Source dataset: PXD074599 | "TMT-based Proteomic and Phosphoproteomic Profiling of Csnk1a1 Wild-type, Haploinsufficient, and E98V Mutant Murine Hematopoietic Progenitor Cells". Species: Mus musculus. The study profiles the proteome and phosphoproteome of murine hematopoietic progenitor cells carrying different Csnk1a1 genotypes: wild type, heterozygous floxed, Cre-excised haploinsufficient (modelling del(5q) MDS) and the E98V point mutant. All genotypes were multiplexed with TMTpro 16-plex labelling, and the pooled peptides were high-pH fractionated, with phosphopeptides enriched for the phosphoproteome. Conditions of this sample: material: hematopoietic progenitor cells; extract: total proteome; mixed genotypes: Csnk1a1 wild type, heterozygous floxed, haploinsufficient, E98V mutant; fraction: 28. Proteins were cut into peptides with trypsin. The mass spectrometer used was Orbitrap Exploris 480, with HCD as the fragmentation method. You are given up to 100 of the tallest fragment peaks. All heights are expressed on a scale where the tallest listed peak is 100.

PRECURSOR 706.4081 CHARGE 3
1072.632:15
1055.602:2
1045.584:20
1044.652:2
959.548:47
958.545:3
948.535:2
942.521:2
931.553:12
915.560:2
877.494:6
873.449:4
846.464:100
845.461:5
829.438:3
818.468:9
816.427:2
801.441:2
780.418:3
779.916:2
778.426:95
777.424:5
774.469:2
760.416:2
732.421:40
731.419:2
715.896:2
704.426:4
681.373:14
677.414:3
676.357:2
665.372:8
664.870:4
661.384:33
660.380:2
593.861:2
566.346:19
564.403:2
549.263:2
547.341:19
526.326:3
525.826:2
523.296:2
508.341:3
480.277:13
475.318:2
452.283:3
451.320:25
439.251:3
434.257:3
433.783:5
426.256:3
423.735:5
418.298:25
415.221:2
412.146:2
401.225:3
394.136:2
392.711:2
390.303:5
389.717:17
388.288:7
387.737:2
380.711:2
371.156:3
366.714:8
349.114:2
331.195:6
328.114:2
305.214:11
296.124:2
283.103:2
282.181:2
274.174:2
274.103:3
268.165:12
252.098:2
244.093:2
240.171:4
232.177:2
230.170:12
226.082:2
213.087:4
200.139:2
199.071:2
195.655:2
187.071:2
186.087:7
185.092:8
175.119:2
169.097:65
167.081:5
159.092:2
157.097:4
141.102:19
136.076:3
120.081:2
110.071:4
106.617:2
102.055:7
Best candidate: [TMTpro]-IENANLIPAVPDDK[TMTpro]
Confidence: 99%
PTMs: a TMTpro tag on the N-terminus and a TMTpro tag on K14
Formula: C82[13C]14H159N19[15N]4O29
Intensity explained: 77%
Bond coverage: 13 of 13
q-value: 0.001
Protein: Thrombospondin-1 (Thbs1, P35441)
Protein positions: 61-74
Organism: Mus musculus
Observed mass: 2116.202 Da
Order taken from the database: none
What each peak is: {"b5": 846.464, "y4": 778.426, "int. PA": 169.097, "b6": 959.548, "b4": 732.421, "b3": 661.384, "y1": 451.320, "b1": 418.298, "y7": 1045.584, "b2": 547.341, "y2": 566.346, "int. PA-28": 141.102, "y4^2+": 389.717, "b7": 1072.632, "y3": 681.373, "int. PAV": 268.165, "a6": 931.553, "tag ion": 305.214, "a5": 818.468, "int. PD-28": 185.092, "int. NA": 186.087, "imm E": 102.055, "y5": 877.494, "y12-17^2+": 777.424, "a1": 390.303, "a4": 704.426, "int. PD": 213.087, "b5-17": 829.438, "y5^2+": 439.251, "b6-17": 942.521, "y4-18": 760.416, "int. PDD": 328.114, "y6": 948.535, "b7-17": 1055.602, "int. IPA": 282.181, "int. EN": 244.093, "y7^2+": 523.296, "int. EN-18": 226.082, "y4-18^2+": 380.711}